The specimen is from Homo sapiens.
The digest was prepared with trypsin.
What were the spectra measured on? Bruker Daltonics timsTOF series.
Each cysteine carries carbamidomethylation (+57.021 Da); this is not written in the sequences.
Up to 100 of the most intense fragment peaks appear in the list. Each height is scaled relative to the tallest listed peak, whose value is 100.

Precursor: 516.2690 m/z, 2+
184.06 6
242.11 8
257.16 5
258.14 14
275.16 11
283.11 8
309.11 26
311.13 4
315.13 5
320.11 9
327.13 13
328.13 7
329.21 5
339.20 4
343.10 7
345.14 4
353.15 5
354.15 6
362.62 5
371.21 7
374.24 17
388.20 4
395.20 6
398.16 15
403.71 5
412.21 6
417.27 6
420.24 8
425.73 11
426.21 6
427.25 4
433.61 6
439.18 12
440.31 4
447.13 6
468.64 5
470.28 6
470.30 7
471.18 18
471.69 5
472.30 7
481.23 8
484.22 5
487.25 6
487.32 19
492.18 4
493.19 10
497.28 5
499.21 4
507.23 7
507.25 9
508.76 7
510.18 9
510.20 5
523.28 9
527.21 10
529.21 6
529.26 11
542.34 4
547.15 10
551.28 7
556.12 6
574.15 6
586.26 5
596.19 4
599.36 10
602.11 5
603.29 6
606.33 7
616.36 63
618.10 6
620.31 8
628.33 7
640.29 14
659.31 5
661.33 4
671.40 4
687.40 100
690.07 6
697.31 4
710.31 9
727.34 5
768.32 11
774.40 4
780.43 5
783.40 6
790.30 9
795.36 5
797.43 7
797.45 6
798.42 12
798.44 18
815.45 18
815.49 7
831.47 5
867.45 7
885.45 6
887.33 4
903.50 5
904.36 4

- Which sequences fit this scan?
  ESQAELVQK (confident)

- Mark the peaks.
  257.16 (y2-H2O), 258.14 (y2-NH3), 327.13 (b3-H2O), 345.14 (b3), 374.24 (y3), 398.16 (b4-H2O), 470.30 (y4-NH3), 487.32 (y4), 527.21 (b5-H2O), 616.36 (y5), 640.29 (b6-H2O), 687.40 (y6), 797.45 (y7-H2O), 798.44 (y7-NH3), 815.45 (y7), 885.45 (y8-NH3)